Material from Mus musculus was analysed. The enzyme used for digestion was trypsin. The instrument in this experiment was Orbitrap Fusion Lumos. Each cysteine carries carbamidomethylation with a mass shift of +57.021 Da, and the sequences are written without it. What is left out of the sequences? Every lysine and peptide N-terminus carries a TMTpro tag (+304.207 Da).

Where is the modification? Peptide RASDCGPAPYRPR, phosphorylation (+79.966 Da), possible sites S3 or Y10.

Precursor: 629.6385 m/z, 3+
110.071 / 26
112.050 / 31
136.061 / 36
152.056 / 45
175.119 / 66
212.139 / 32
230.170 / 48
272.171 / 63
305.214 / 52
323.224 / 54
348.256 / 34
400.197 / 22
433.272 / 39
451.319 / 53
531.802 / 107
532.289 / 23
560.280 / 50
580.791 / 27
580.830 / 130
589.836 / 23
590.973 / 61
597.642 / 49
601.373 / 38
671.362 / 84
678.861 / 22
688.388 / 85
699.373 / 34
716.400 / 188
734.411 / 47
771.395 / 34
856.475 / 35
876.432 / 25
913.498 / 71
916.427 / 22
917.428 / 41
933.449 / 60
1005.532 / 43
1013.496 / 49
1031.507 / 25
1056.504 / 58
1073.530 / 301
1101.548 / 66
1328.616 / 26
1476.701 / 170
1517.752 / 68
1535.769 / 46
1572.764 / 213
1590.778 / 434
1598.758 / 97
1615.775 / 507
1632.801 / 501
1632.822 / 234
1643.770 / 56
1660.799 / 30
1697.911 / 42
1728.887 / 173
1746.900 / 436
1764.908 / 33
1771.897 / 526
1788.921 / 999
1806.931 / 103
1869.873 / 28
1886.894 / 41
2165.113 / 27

S3, not Y10, is consistent with y5 at 688.388, y8 at 913.498 and y9 at 1073.530. It sits on S3: RAS(+79.97)DCGPAPYRPR.

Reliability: 0.99
Ion assignments:
| m/z | ion |
|---|---|
| 175.119 | y1 |
| 272.171 | y2 |
| 305.214 | intact tag |
| 601.373 | b3-H3PO4 |
| 688.388 | y5 |
| 716.400 | b4-H3PO4 |
| 856.475 | y7 |
| 876.432 | b5-H3PO4 |
| 913.498 | y8 |
| 933.449 | b6-H3PO4 |
| 1056.504 | y9-NH3 |
| 1073.530 | y9 |
| 1101.548 | b8-H3PO4 |
| 1328.616 | y12-H3PO4 |
| 1517.752 | b11-H3PO4 |
| 1886.894 | p |